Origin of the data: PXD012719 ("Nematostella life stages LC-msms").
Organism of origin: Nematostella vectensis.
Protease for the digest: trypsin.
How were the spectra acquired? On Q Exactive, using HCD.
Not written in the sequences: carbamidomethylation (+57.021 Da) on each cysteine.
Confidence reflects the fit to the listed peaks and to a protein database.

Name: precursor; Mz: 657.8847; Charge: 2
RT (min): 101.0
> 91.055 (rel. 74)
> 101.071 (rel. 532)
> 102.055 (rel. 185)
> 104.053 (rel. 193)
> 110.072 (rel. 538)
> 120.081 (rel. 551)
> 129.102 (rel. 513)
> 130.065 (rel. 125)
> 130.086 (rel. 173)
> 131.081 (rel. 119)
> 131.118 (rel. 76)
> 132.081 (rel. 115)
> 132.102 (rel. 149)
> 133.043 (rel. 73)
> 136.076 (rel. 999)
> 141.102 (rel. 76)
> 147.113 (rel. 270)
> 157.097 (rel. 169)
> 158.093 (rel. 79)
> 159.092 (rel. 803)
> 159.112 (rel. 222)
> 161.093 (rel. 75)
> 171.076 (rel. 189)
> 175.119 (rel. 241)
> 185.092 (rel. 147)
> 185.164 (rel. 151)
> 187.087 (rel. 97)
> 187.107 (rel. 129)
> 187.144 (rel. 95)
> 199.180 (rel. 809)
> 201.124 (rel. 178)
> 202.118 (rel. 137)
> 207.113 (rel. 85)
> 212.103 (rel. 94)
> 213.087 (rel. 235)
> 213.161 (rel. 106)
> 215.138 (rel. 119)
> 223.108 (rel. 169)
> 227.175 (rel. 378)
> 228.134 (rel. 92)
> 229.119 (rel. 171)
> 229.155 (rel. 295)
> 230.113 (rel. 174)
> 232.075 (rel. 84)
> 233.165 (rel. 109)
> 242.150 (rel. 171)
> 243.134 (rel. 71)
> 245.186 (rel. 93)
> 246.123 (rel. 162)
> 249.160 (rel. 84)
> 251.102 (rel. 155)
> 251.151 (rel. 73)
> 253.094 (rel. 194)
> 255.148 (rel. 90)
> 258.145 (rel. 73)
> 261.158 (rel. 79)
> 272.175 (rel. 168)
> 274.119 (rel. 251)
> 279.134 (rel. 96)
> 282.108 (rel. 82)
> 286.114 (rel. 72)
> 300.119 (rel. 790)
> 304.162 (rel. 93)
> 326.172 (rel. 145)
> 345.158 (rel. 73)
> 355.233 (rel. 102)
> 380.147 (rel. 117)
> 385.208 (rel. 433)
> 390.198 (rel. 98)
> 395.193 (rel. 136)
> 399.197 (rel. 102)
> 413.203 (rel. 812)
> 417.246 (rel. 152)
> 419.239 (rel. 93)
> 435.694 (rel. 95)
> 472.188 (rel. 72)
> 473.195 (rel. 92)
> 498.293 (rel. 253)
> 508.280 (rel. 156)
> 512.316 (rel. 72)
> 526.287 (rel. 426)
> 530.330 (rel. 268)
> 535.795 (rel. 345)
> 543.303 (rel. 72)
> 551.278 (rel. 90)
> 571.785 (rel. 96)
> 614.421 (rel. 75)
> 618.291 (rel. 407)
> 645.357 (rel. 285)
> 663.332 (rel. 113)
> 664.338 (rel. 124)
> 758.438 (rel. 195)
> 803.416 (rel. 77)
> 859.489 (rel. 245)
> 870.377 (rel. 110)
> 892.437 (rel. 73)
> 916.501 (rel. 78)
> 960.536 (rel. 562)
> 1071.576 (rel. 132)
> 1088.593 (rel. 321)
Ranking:
* ILQTTLDLLER: confident
PTMs: none
Monoisotopic mass: 1313.7555 Da
Mass error: -0.5 ppm
Share of listed intensity explained: 25%
Backbone bonds with an ion: 9 of 10
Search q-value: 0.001
Measured neutral mass: 1313.755 Da
Order not fixed by the main ion series: none
Explained peaks:
101.071: Q immonium
102.055: E immonium
158.093: y1-17
175.119: y1
199.180: a2
227.175: b2
304.162: y2
355.233: b3
417.246: y3
512.316: y4-18
530.330: y4
535.795: y9-18(2+)
645.357: y5
758.438: y6
859.489: y7
960.536: y8
1071.576: y9-17
1088.593: y9